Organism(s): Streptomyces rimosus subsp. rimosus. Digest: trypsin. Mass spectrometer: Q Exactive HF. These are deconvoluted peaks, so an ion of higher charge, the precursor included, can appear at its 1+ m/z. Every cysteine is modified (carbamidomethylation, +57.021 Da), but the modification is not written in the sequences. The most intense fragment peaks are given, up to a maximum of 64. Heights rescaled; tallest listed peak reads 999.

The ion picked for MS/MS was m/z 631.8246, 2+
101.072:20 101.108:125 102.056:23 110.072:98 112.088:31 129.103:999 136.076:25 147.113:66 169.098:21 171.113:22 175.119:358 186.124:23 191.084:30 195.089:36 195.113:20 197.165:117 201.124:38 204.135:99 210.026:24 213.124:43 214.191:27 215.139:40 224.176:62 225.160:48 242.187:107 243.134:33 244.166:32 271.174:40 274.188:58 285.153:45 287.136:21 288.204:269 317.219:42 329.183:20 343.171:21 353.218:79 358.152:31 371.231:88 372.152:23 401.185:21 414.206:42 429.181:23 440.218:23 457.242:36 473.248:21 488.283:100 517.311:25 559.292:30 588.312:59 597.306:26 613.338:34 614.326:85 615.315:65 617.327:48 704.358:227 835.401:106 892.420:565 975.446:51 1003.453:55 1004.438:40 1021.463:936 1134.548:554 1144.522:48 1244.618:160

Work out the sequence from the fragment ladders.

The precursor at m/z 631.8246, charge 2+, has a neutral mass of 1261.635 Da.

In the y series, reading runs from the C-terminus and begins at water plus a proton (19.018):
y1 175.119: +156.101 = R
y2 288.204: +113.085 = L/I
y4 488.283: +200.079 = a gap, perhaps A + E
y5 617.327: +129.044 = E
y6 704.358: +87.031 = S
y7 835.401: +131.043 = M
y8 892.420: +57.019 = G
y9 1021.463: +129.043 = E
y10 1134.548: +113.085 = L/I
Taking the last y ion from MH+ leaves 128.09 = K

b series | from N-terminus | start H+ (1.007):
b2 242.187: +241.180 = a gap, perhaps K + L/I
b3 371.231: +129.044 = E
b5 559.292: +188.061 = a gap, perhaps G + M, or S + T
b(n) 975.446: +416.154 = an unassigned stretch
Subtracting water and the last b ion from MH+: 269.19 = a gap, perhaps L/I + R

Putting the steps together: KLEGMSE[200.079 Da]LR. This is not a full sequence. L is written for L/I.

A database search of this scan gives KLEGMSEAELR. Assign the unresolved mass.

200.079 = AE (calculated 200.080)
Its calculated mass is 1261.634 Da, and the precursor gives 1261.635.

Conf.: very high, 99%
Fragment matches: a1 = 101.108 | Imm-E = 102.056 | Imm-R-NH3 = 112.088 | y1 = 175.119 | a2 = 214.191 | LE-CO internal = 215.139 | b2-H2O = 224.176 | b2-NH3 = 225.160 | b2 = 242.187 | LE internal = 243.134 | y2-NH3 = 271.174 | y2 = 288.204 | b3-H2O = 353.218 | b3 = 371.231 | y4 = 488.283 | b5 = 559.292 | y5 = 617.327 | y6 = 704.358 | y7 = 835.401 | y8 = 892.420 | b9 = 975.446 | y9-H2O = 1003.453 | y9-NH3 = 1004.438 | y9 = 1021.463 | y10 = 1134.548